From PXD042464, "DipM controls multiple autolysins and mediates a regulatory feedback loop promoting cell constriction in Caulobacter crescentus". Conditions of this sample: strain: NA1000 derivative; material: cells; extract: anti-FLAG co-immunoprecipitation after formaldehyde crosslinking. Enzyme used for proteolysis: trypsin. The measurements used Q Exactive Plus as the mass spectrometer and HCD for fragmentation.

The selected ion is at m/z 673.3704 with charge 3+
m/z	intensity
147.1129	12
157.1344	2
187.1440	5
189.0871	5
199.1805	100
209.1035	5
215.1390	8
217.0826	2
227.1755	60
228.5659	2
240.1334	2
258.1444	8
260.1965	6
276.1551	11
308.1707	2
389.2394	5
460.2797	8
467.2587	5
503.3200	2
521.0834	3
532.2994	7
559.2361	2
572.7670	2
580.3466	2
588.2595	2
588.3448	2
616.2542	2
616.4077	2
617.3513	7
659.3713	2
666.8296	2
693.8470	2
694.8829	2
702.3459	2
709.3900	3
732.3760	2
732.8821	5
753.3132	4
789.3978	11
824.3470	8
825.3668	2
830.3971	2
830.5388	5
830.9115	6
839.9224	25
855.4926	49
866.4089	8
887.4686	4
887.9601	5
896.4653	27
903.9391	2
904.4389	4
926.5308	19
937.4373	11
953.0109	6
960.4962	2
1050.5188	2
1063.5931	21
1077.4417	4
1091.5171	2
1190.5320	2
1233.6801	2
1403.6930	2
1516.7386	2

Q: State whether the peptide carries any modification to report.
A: None.

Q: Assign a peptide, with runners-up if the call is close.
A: ILLTNDDGIHAPGLQALEK [99%]

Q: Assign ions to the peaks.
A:
- 147.11: y(1)
- 187.14: internal LT-CO
- 199.18: a(2)
- 209.10: internal HA
- 215.14: internal LT
- 227.18: b(2)
- 258.14: y(2)-H2O
- 276.16: y(2)
- 308.17: internal GIH
- 389.24: y(3)
- 460.28: y(4)
- 467.26: internal PGLQA
- 532.30: y(10)^2
- 580.35: internal PGLQAL
- 617.35: y(12)^2
- 732.38: y(14)^2
- 789.40: y(15)^2
- 830.91: y(16)-H2O^2
- 839.92: y(16)^2
- 855.49: y(8)
- 887.47: y(17)-H2O^2
- 887.96: y(17)-NH3^2
- 896.47: y(17)^2
- 926.53: y(9)
- 953.01: y(18)^2
- 1063.59: y(10)